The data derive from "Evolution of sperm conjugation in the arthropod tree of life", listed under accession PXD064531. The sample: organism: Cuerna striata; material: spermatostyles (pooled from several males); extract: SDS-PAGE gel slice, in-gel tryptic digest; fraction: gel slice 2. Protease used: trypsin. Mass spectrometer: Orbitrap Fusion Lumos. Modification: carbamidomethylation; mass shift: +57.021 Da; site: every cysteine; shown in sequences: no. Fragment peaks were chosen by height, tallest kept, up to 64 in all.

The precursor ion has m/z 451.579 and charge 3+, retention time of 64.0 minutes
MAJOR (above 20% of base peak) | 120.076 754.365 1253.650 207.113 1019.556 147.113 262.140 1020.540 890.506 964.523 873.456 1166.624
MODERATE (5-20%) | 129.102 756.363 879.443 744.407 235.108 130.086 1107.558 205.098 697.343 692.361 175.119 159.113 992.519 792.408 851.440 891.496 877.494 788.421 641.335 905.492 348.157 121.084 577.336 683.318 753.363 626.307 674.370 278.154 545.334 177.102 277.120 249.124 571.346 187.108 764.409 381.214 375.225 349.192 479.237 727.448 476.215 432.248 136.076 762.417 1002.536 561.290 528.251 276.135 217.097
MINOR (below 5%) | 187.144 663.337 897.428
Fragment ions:
129.102: y_1-H2O+
130.086: y_1-NH3+
136.076: immonium Y
147.113: y_1+
159.113: a_2+
187.108: b_2+
262.140: y_2+
375.225: y_3+
571.346: y_5+
727.448: y_6+
851.440: a_7+
879.443: b_7+
890.506: y_7+
1002.536: y_8-NH3+
1019.556: y_8+
1166.624: y_9+
1253.650: y_10+
Putative peptide: VSFEYRPVIDK 0.99
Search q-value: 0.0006
Observed mass: 1351.715 Da